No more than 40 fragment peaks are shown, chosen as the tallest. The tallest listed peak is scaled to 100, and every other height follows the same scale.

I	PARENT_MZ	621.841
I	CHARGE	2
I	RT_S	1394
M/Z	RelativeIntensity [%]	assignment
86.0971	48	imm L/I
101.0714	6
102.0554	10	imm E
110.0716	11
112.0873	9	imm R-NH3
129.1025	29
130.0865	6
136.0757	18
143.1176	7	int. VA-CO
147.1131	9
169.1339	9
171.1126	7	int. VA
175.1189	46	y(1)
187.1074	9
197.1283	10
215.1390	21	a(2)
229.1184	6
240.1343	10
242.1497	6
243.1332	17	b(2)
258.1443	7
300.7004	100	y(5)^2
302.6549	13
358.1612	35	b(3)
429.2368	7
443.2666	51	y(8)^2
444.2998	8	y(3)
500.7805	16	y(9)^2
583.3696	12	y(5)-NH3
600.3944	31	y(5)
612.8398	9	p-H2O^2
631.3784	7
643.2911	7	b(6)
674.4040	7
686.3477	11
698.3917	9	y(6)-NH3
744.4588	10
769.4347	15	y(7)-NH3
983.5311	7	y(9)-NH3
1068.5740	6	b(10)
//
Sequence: LEDVADGVIRR
Match probability: 90%
Could also be: none in contention
Calculated monoisotopic mass: 1241.6728 Da
Share of listed intensity explained: 71%
Bonds covered: 5 of 10
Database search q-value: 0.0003
Neutral mass: 1241.667 Da

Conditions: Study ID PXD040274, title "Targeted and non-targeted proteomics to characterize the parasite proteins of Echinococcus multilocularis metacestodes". The biological material was derived from Echinococcus multilocularis. Recorded for this sample: material: metacestode vesicle tissue; method: nanoLC C18, Q Exactive, data-dependent label-free. Digestion enzyme: trypsin. Frag. method: HCD.